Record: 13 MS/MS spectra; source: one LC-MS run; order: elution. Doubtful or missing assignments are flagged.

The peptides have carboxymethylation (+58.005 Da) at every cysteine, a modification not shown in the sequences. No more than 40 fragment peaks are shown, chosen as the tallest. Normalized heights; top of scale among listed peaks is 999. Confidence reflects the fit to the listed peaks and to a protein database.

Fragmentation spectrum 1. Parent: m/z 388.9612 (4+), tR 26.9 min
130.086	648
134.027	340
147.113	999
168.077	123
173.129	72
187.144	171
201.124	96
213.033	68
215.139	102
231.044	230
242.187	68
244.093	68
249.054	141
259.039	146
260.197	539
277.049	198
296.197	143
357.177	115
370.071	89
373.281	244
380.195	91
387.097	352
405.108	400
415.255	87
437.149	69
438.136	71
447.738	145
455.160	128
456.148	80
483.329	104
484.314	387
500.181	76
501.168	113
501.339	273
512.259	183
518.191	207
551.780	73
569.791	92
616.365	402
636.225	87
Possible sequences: no reliable match

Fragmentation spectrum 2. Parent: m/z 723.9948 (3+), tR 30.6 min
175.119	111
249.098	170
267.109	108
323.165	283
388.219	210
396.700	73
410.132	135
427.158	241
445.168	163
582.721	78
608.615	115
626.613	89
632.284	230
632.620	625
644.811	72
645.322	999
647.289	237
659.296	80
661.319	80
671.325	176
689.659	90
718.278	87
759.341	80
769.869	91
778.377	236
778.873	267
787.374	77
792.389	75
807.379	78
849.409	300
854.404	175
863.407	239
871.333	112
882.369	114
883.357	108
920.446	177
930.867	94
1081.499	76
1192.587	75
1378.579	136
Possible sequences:
#1 GSDGQP(ox)GPP(ox)GPP(ox)GTAGFP(ox)GSP(ox)GAK (0.35)
#2 anything else (0.65)
Peak labels:
  323.165 y7²⁺
  388.219 y4
  396.700 y8²⁺
  427.158 b5-H2O
  445.168 b5
  644.811 y14²⁺
  645.322 y7
  769.869 y17-NH3²⁺
  778.377 y17²⁺
  778.873 y17²⁺ iso1
  792.389 y8
  849.409 y9
  854.404 y19-H2O²⁺
  863.407 y19²⁺
  882.369 b10
  920.446 y10
  1378.579 b16

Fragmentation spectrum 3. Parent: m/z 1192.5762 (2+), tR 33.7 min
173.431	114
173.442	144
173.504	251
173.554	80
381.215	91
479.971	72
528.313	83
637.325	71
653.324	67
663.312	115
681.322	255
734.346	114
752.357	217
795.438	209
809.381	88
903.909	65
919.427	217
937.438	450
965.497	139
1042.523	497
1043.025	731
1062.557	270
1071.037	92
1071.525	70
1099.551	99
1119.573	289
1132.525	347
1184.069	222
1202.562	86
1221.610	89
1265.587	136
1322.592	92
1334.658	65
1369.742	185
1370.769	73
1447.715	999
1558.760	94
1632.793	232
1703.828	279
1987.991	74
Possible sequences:
#1 GEGGPP(ox)GIAGQP(ox)GGTGPP(ox)GPP(ox)GPQGVK (0.65)
#2 anything else (0.35)
Peak labels:
  381.215 internal-PP(ox)GI
  528.313 y5
  653.324 a8
  663.312 b8-H2O
  681.322 b8
  734.346 b9-H2O
  752.357 b9
  795.438 y8
  809.381 b10
  919.427 b11-H2O
  937.438 b11
  965.497 y10
  1042.523 y23²⁺
  1043.025 y23²⁺ iso1
  1062.557 y11
  1071.037 y24²⁺
  1099.551 y25²⁺
  1119.573 y12
  1184.069 prec-NH3²⁺
  1265.587 b15
  1322.592 b16
  1334.658 y15
  1447.715 y16
  1558.760 y17-NH3
  1632.793 y18
  1703.828 y19

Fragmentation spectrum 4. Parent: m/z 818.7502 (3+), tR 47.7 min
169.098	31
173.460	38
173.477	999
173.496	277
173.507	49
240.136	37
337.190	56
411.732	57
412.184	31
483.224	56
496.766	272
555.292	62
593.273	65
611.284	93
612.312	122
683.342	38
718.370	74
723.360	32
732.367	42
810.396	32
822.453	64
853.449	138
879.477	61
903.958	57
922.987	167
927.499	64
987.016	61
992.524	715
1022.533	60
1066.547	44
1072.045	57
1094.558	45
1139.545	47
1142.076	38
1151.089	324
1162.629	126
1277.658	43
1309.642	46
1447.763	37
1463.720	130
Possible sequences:
#1 GPP(ox)GSAGAPGKDGLNGLP(ox)GPIGP(ox)P(ox)GPR (0.20)
#2 GPP(ox)GSAGAPGKDGLNGLP(ox)GPIGPP(ox)GP(ox)R (0.20)
#3 anything else (0.60)
Peak labels for the leading candidate:
  240.136 a3
  411.732 y8²⁺
  412.184 b5
  483.224 b6
  496.766 y10²⁺
  555.292 y5
  593.273 b8-H2O
  611.284 b8
  612.312 y6
  723.360 b17-NH3²⁺
  822.453 y8
  879.477 y9
  992.524 y10
  1142.076 y25-NH3²⁺
  1162.629 y12

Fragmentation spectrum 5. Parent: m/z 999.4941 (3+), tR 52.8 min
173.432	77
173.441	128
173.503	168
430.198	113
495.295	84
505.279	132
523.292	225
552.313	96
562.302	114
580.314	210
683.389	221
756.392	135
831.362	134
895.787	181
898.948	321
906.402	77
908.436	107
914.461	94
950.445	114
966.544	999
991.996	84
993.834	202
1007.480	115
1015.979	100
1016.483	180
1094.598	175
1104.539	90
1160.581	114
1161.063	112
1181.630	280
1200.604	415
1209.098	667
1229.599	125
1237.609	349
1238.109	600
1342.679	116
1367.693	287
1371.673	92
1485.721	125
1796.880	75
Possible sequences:
#1 GPTGPIGPP(ox)GP(ox)AGQP(ox)GDKGESGAP(ox)GLP(ox)GIAGPR (0.25)
#2 GPTGPIGP(ox)P(ox)GPAGQP(ox)GDKGESGAP(ox)GLP(ox)GIAGPR (0.05)
#3 anything else (0.70)
Peak labels for the leading candidate:
  430.198 internal-DKGE
  495.295 a6
  505.279 b6-H2O
  523.292 b6
  562.302 b7-H2O
  580.314 b7
  683.389 y7
  908.436 b20²⁺
  914.461 y30³⁺
  966.544 y10
  993.834 prec-NH3³⁺
  1015.979 b23²⁺
  1016.483 b23²⁺ iso1
  1094.598 y12
  1160.581 y25²⁺
  1181.630 y13
  1209.098 y26²⁺
  1237.609 y27²⁺
  1238.109 y27²⁺ iso1
  1342.679 y29²⁺
  1367.693 y15

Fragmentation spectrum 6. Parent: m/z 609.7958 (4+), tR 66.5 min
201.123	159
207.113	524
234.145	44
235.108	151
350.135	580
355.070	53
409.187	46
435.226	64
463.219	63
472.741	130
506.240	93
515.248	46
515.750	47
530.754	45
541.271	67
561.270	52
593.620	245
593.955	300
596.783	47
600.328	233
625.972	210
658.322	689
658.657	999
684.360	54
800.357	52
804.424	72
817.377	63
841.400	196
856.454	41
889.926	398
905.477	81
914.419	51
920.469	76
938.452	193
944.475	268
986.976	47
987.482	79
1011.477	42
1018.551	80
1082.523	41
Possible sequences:
#1 SFDIPPPPMDEKHPYYSSISK with an M+1 precursor (0.99)
PTMs: none
Peak labels:
  201.123 internal-SI
  207.113 a2
  234.145 y2
  235.108 b2
  350.135 b3
  435.226 a4
  463.219 b4
  472.741 y8²⁺
  541.271 y9²⁺
  561.270 y14³⁺
  593.620 y15³⁺
  593.955 y15³⁺ iso1
  625.972 y16³⁺
  658.322 y17³⁺
  658.657 y17³⁺ iso1
  684.360 y6
  841.400 y14²⁺
  889.926 y15²⁺
  938.452 y16²⁺
  944.475 y8
  986.976 y17²⁺
  987.482 y17²⁺ iso1

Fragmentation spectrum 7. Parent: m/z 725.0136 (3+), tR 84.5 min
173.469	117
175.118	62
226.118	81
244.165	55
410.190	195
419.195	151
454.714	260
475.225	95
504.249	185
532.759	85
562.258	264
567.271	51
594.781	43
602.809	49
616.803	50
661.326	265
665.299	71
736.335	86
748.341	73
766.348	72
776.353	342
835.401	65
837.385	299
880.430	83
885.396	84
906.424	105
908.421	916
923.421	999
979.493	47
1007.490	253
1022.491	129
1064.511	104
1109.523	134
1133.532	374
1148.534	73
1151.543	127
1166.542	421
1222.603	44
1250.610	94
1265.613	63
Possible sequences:
#1 RGTGGVDTAAVGSVFDVSNADR and a sodium ion in place of a proton (+21.982 Da), position not fixed by the fragments (0.90)
Peak labels:
  175.118 y1
  410.190 b9-H2O²⁺
  419.195 b9²⁺
  454.714 b10²⁺
  475.225 y4
  504.249 b11²⁺
  532.759 b12²⁺
  562.258 y5
  567.271 b13-H2O²⁺
  616.803 b14-H2O²⁺
  661.326 y6
  665.299 b7
  748.341 b8-H2O
  766.348 b8
  776.353 y7
  837.385 b9
  880.430 a10
  908.421 b10
  923.421 y8
  979.493 a11
  1007.490 b11
  1022.491 y9
  1064.511 b12
  1109.523 y10
  1133.532 b13-H2O
  1148.534 y11-H2O
  1151.543 b13
  1166.542 y11
  1250.610 b14
  1265.613 y12

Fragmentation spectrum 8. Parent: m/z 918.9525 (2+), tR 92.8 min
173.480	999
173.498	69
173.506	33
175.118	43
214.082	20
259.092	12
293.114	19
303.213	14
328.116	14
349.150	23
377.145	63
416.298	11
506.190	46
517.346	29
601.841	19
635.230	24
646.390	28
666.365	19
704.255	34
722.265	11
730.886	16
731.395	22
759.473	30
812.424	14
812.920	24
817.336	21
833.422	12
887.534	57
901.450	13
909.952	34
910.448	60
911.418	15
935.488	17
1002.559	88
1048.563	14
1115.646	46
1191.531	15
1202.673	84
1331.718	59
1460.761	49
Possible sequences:
#1 (fo)-NAYEESLDQLETLKR (0.85)
#2 anything else (0.15)
PTMs: formylation on the N-terminus
Peak labels:
  175.118 y1
  214.082 b2
  259.092 internal-EE
  293.114 internal-YE
  303.213 y2
  349.150 a3
  377.145 b3
  416.298 y3
  506.190 b4
  517.346 y4
  601.841 y10²⁺
  635.230 b5
  646.390 y5
  666.365 y11²⁺
  704.255 b6-H2O
  722.265 b6
  730.886 y12²⁺
  759.473 y6
  812.424 y13²⁺
  812.920 y13²⁺ iso1
  817.336 b7-H2O
  887.534 y7
  909.952 prec-H2O²⁺
  910.448 prec-NH3²⁺
  1002.559 y8
  1115.646 y9
  1191.531 b10
  1202.673 y10
  1331.718 y11
  1460.761 y12

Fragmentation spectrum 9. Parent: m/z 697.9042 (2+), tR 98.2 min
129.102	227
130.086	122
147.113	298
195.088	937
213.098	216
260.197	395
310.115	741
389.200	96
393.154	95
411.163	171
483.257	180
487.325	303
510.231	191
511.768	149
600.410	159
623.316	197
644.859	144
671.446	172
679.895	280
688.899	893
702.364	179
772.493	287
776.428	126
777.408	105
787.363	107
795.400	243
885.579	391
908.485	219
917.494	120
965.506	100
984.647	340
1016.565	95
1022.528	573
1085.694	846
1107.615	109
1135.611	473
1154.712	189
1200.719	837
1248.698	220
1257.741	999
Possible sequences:
#1 HGN(deam)TVLTALGGILK (0.99)
PTMs: deamidation on N3
Peak labels:
  129.102 y1-H2O
  130.086 y1-NH3
  147.113 y1
  195.088 b2
  260.197 y2
  310.115 b3
  389.200 b8-H2O²⁺
  393.154 b4-H2O
  411.163 b4
  483.257 b10²⁺
  487.325 y5
  510.231 b5
  511.768 b11²⁺
  600.410 y6
  623.316 b6
  671.446 y7
  688.899 prec-H2O²⁺
  772.493 y8
  795.400 b8
  885.579 y9
  908.485 b9
  965.506 b10
  984.647 y10
  1022.528 b11
  1085.694 y11
  1107.615 a12
  1135.611 b12
  1200.719 y12
  1248.698 b13
  1257.741 y13

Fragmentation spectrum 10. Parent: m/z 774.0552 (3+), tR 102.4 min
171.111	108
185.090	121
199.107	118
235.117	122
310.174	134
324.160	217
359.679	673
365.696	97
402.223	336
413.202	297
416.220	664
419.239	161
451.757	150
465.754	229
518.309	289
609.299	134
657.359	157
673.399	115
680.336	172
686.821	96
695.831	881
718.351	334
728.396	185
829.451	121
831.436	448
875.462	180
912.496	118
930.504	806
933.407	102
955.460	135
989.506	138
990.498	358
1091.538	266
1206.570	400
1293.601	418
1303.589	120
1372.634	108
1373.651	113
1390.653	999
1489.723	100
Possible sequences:
#1 TPVDPHAIVPSN(deam)TDFAFSLYK (0.98)
PTMs: deamidation on N12
Peak labels:
  171.111 a2
  185.090 internal-PS
  199.107 b2
  235.117 internal-PH
  310.174 y2
  324.160 b6²⁺
  359.679 b7²⁺
  413.202 b4
  416.220 b8²⁺
  419.239 internal-PHAI
  465.754 b9²⁺
  518.309 internal-PHAIV
  657.359 y5
  686.821 y12-H2O²⁺
  695.831 y12²⁺
  718.351 b7
  728.396 y6
  831.436 b8
  875.462 y7
  912.496 b9-H2O
  930.504 b9
  990.498 y8
  1091.538 y9
  1206.570 y10
  1293.601 y11
  1372.634 y12-H2O
  1390.653 y12
  1489.723 y13

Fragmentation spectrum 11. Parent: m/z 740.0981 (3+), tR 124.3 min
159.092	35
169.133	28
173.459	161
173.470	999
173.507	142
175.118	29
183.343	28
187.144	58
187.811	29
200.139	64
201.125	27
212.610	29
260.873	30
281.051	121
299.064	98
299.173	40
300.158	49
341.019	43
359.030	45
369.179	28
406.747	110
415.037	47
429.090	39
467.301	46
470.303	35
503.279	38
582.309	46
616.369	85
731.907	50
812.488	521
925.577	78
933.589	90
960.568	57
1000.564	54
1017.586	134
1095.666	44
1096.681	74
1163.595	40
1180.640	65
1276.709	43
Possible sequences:
#1 AKPALEDLRQ(deam)GLLPVLENLK (0.70)
#2 anything else (0.30)
Peak labels:
  200.139 b2
  406.747 y7²⁺
  503.279 y4
  582.309 b11-NH3²⁺
  616.369 y5
  812.488 y7
  925.577 y8
  1095.666 y10
  1163.595 b11-NH3
  1180.640 b11
  1276.709 b12-NH3

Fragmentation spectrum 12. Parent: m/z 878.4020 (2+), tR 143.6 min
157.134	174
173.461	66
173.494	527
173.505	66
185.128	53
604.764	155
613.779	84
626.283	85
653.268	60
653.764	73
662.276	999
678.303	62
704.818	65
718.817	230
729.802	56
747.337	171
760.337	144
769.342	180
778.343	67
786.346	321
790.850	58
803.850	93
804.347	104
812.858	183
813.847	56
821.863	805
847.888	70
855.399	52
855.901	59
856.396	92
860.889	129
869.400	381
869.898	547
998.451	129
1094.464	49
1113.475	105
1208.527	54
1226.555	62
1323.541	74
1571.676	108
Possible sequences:
#1 AISEELDNALNDITSL and a calcium ion in place of two protons (+37.947 Da), position not fixed by the fragments (0.40)
#2 anything else (0.60)
Peak labels:
  157.134 a2
  185.128 b2
  869.400 prec-H2O²⁺
  869.898 prec-NH3²⁺
  1094.464 b10
  1113.475 y10
  1208.527 b11
  1226.555 y11
  1323.541 b12
  1571.676 y14

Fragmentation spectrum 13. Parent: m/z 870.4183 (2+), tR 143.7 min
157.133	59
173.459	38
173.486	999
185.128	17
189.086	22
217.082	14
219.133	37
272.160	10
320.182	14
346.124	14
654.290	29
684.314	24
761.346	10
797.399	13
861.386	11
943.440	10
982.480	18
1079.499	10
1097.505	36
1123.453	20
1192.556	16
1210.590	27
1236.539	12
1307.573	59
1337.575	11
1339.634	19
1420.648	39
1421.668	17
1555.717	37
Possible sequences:
#1 AISEELDNALNDITSL and a sodium ion in place of a proton (+21.982 Da), position not fixed by the fragments (0.90)
Organism: Sus scrofa
Peak labels:
  157.133 a2
  185.128 b2
  219.133 y2
  272.160 b3
  320.182 y3
  346.124 internal-SEE
  684.314 y6
  797.399 y7
  943.440 b9
  982.480 y9
  1079.499 y10-H2O
  1097.505 y10
  1210.590 y11
  1307.573 b12
  1339.634 y12
  1420.648 b13
  1555.717 y14

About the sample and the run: Species of origin: Sus scrofa. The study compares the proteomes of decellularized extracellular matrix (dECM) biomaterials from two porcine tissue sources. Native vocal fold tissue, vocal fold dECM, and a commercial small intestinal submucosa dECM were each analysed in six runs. Protease for the digest: trypsin. The measurements were made on Orbitrap Fusion.